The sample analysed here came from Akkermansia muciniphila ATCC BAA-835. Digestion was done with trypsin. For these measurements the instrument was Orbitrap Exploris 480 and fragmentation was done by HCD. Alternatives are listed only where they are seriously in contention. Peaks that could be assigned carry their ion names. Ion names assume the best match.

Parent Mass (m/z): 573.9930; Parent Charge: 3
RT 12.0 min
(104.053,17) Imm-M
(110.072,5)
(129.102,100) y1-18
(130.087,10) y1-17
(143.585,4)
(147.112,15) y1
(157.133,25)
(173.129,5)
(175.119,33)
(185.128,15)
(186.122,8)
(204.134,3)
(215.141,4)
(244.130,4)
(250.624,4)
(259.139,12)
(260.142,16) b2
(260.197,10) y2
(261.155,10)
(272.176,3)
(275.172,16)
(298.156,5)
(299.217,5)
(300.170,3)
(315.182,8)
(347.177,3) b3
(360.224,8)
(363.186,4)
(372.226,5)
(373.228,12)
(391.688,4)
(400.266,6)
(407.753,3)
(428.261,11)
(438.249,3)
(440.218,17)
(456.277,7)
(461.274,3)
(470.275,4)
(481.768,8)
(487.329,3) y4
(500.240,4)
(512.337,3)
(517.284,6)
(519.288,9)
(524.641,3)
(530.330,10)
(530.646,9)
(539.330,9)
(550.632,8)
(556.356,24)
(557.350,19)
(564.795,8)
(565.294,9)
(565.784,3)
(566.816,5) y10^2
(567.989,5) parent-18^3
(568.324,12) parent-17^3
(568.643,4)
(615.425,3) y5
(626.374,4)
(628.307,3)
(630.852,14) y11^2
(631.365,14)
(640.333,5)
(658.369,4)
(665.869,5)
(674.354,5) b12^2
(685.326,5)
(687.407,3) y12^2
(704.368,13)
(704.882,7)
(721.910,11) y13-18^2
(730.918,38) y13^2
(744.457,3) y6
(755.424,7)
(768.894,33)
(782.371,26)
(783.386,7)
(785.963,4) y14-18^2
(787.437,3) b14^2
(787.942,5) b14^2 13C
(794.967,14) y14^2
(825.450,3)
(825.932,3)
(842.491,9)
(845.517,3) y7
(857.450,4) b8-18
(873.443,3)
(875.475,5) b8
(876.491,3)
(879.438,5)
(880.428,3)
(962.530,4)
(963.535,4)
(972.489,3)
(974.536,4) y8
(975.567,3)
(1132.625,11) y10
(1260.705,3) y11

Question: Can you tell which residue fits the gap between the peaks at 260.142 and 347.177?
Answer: It works out to 87.035, which fits serine (S) (residue mass 87.032).

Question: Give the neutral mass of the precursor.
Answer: A neutral mass of 1718.957 Da follows from (m/z − 1.00728) × 3.

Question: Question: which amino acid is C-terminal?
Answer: Lysine [K].

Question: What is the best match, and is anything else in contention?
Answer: MKSIKGTETEKNLLK [firm, 99%]
Further peaks fit a co-eluting peptide: ALEKRPFPPGQHGMR (3+, m/z 574.31): y1 175.119, b2 185.128, y4 500.240, y6 685.326, y7 782.371, b7 842.491